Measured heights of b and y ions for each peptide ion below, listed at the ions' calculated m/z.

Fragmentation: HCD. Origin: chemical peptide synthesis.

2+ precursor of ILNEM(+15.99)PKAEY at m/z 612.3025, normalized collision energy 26
{182.0812, 29} <y1>
{227.1754, 39} <b2>
{311.1237, 2} <y2>
{341.2183, 11} <b3>
{382.1609, 1} <y3>
{442.1969, 2} <y7²⁺>
{457.2442, 2} <b8²⁺>
{470.2609, 6} <b4>
{499.2184, 12} <y8²⁺>
{510.2558, 3} <y4>
{521.7655, 8} <b9²⁺>
{555.7604, 10} <y9²⁺>
{607.3086, 56} <y5>
{617.2963, 9} <b5>
{714.3491, 1} <b6>
{754.3440, 19} <y6>
{842.4440, 2} <b7>
{883.3866, 19} <y7>
{913.4811, 7} <b8>
{997.4295, 100} <y8>
{1042.5238, 21} <b9>
{1110.5135, 22} <y9>

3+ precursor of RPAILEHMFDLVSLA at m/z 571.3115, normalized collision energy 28
{203.1390, 16} <y2>
{254.1611, 2} <b2>
{290.1711, 4} <y3>
{409.2376, 5} <b7²⁺>
{474.7578, 10} <b8²⁺>
{548.2921, 11} <b9²⁺>
{551.3664, 2} <b5>
{605.8055, 100} <b10²⁺>
{662.3475, 95} <b11²⁺>
{680.4090, 2} <b6>
{711.8818, 26} <b12²⁺>
{755.3978, 33} <b13²⁺>
{817.4679, 3} <b7>
{948.5084, 5} <b8>

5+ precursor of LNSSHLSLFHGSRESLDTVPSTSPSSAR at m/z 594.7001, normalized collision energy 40
{175.1190, 24} <y1>
{228.1343, 12} <b2>
{246.1561, 3} <y2>
{259.1401, 47} <y5²⁺>
{302.6561, 3} <y6²⁺>
{315.1663, 4} <b3>
{333.1881, 15} <y3>
{420.2201, 55} <y4>
{445.2223, 3} <y9²⁺>
{517.2729, 100} <y5>
{539.2573, 12} <b5>
{568.7960, 1} <b10²⁺>
{589.3042, 2} <b16³⁺>
{604.3049, 23} <y6>
{627.6465, 9} <b17³⁺>
{652.3413, 9} <b6>
{661.3290, 5} <b18³⁺>
{694.3519, 2} <b19³⁺>
{705.3526, 11} <y7>
{718.8733, 1} <b13²⁺>
{739.3734, 5} <b7>
{767.3732, 1} <y15²⁺>
{773.3839, 1} <y22³⁺>
{783.3946, 2} <b14²⁺>
{792.3846, 10} <y8>
{818.4067, 5} <b23³⁺>
{826.9106, 2} <b15²⁺>
{852.4574, 3} <b8>
{889.4374, 6} <y9>
{917.4505, 3} <y18²⁺>
{932.4580, 4} <b27³⁺>
{940.9661, 17} <b17²⁺>
{991.4899, 7} <b18²⁺>
{999.5258, 4} <b9>
{1136.5847, 1} <b10>

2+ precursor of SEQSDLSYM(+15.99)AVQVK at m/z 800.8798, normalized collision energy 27
{147.1128, 17} <y1>
{217.0819, 38} <b2>
{246.1812, 22} <y2>
{345.1405, 33} <b3>
{374.2398, 45} <y3>
{427.7257, 1} <y7²⁺>
{432.1725, 14} <b4>
{471.2417, 1} <y8²⁺>
{473.3082, 19} <y4>
{527.7837, 1} <y9²⁺>
{544.3453, 25} <y5>
{547.1995, 23} <b5>
{585.2972, 1} <y10²⁺>
{660.2835, 15} <b6>
{691.3807, 28} <y6>
{692.8425, 18} <y12²⁺>
{747.3156, 7} <b7>
{757.3638, 1} <y13²⁺>
{854.4440, 45} <y7>
{910.3788, 2} <b8>
{941.4761, 100} <y8>
{1054.5602, 39} <y9>
{1057.4143, 3} <b9>
{1128.4514, 4} <b10>
{1169.5870, 33} <y10>
{1227.5198, 5} <b11>
{1256.6191, 58} <y11>
{1355.5784, 3} <b12>
{1384.6777, 8} <y12>
{1454.6467, 2} <b13>

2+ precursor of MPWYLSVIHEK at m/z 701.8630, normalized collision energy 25
{147.1128, 1} <y1>
{229.1005, 9} <b2>
{276.1554, 5} <y2>
{413.2143, 11} <y3>
{415.1798, 17} <b3>
{526.2984, 7} <y4>
{564.2889, 3} <b9²⁺>
{578.2432, 11} <b4>
{587.8164, 30} <y9²⁺>
{625.3668, 5} <y5>
{628.8102, 10} <b10²⁺>
{636.3428, 100} <y10²⁺>
{691.3272, 7} <b5>
{712.3988, 27} <y6>
{778.3593, 1} <b6>
{825.4828, 36} <y7>
{877.4277, 2} <b7>
{988.5462, 34} <y8>
{990.5117, 4} <b8>
{1127.5707, 3} <b9>
{1174.6255, 30} <y9>
{1256.6133, 4} <b10>
{1271.6783, 10} <y10>

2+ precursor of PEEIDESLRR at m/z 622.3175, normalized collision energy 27
{175.1190, 64} <y1>
{227.1026, 34} <b2>
{330.6930, 29} <y5²⁺>
{356.1452, 39} <b3>
{388.2065, 6} <y6²⁺>
{444.7485, 39} <y7²⁺>
{469.2293, 11} <b4>
{509.2698, 99} <y8²⁺>
{531.3362, 25} <y4>
{573.7911, 23} <y9²⁺>
{584.2562, 92} <b5>
{660.3787, 100} <y5>
{713.2988, 11} <b6>
{775.4057, 14} <y6>
{888.4897, 7} <y7>
{1017.5323, 9} <y8>
{1069.5160, 43} <b9>

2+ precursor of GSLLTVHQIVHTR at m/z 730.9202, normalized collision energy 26
{175.1190, 19} <y1>
{258.1448, 29} <b3>
{276.1666, 22} <y2>
{371.2289, 25} <b4>
{413.2256, 13} <y3>
{445.7514, 13} <y7²⁺>
{472.2766, 16} <b5>
{512.2939, 24} <y4>
{545.8094, 36} <y9²⁺>
{602.3515, 20} <y10²⁺>
{625.3780, 21} <y5>
{708.4039, 13} <b7>
{753.4366, 50} <y6>
{890.4955, 100} <y7>
{949.5466, 15} <b9>
{989.5639, 24} <y8>
{1090.6116, 53} <y9>

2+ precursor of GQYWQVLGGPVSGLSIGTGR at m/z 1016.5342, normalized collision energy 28
{175.1190, 11} <y1>
{390.2096, 18} <y4>
{535.2300, 11} <b4>
{590.3256, 24} <y6>
{663.2885, 11} <b5>
{760.4312, 20} <y8>
{762.3569, 24} <b6>
{875.4410, 18} <b7>
{932.4625, 18} <b8>
{989.4839, 9} <b9>
{1043.5844, 32} <y11>
{1100.6058, 35} <y12>
{1157.6273, 100} <y13>
{1270.7114, 63} <y14>
{1369.7798, 31} <y15>
{1497.8384, 10} <y16>

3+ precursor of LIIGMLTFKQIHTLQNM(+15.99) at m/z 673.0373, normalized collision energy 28
{166.0532, 20} <y1>
{227.1754, 97} <b2>
{280.0962, 33} <y2>
{340.2595, 4} <b3>
{397.2809, 5} <b4>
{408.1548, 12} <y3>
{521.2388, 6} <y4>
{528.3214, 6} <b5>
{564.7952, 3} <y9²⁺>
{622.2865, 6} <y5>
{638.3293, 3} <y10²⁺>
{688.8532, 6} <y11²⁺>
{742.4532, 3} <b7>
{745.3952, 6} <y12²⁺>
{759.3454, 16} <y6>
{810.9155, 5} <y13²⁺>
{839.4262, 32} <y14²⁺>
{869.5079, 9} <b15²⁺>
{872.4294, 5} <y7>
{895.9682, 100} <y15²⁺>
{926.5293, 9} <b16²⁺>
{952.5103, 9} <y16²⁺>
{1000.4880, 6} <y8>
{1128.5830, 6} <y9>
{1275.6514, 4} <y10>
{1376.6991, 4} <y11>